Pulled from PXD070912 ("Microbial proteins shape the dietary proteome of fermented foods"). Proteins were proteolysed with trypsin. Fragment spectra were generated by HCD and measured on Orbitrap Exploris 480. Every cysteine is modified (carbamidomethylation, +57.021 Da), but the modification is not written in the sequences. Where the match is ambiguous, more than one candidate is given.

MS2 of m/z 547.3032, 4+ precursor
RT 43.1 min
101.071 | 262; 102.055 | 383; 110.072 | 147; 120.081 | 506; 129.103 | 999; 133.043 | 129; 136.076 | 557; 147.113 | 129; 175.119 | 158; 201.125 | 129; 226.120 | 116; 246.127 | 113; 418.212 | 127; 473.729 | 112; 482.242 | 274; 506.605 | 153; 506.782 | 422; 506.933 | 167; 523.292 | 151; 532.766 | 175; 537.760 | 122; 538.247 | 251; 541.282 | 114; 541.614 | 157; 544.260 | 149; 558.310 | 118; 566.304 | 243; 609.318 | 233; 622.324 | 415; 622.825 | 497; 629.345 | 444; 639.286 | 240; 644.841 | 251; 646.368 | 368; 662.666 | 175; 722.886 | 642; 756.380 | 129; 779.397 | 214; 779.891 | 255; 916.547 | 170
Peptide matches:
- KQAVMAIGVDEQPSKESLKK (0.90)
Modifications: none; Molecular formula: C94H164N26O31S; Precursor mass error: +2.8 ppm; Neutral mass: 2185.184 Da; Order taken from the database: K1-M5, G8-V9, D10-Q12, P13-K19
Ions assigned:
ion	m/z
y1-H2O	129.103
y13++	722.886
b2-H2O++	120.081
b6	629.345
imm. E	102.055
imm. Q	101.071
y11++	644.841
y8	916.547
y1	147.113
b5	558.310
b5-NH3	541.282